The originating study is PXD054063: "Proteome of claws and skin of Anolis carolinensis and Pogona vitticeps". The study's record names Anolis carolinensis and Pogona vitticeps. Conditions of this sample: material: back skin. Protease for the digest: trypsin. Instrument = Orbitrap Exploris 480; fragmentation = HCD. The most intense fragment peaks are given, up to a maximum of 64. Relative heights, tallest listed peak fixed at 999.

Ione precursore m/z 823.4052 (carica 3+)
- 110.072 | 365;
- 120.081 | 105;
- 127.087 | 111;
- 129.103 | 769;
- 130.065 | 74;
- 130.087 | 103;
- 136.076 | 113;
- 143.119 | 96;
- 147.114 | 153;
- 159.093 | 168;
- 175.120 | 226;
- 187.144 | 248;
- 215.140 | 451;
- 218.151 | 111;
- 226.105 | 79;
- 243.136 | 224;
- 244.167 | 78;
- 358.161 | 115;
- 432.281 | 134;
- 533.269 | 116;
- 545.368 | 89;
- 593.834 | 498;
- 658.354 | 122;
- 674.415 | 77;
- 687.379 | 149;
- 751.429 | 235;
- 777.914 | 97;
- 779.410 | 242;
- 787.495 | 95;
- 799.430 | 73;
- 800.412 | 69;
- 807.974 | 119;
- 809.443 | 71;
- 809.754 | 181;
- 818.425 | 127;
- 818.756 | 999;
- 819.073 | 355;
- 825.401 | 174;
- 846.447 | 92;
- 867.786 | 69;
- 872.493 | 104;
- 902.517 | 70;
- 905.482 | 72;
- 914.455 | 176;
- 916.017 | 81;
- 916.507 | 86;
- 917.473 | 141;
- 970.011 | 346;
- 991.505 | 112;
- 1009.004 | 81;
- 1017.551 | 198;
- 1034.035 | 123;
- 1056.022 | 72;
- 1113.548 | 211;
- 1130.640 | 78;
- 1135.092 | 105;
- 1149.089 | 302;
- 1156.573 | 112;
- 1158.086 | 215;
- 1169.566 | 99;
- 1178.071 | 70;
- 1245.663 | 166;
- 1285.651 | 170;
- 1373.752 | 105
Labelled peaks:
  129.103 y1-H2O
  130.087 y1-NH3
  147.114 y1
  215.140 a2
  218.151 y2
  243.136 b2
  358.161 b3
  432.281 y4
  545.368 y5
  674.415 y6
  687.379 y12(2+)
  751.429 y13(2+)
  787.495 y7
  807.974 y14(2+)
  872.493 y15(2+)
  902.517 y8
  916.017 y16(2+)
  991.505 y17(2+)
  1017.551 y9
  1056.022 y18(2+)
  1113.548 y19(2+)
  1130.640 y10
  1169.566 y20-NH3(2+)
  1178.071 y20(2+)
  1245.663 y11
  1373.752 y12
Top hit: LEDEC[+47.9847]SELKKDIDDLELTLAK 45% or LEDEC[+47.9847]SELKKDIDDLEITLAK 45%
I/L variants: identical fragment masses.
Measured neutral mass: 2467.194 Da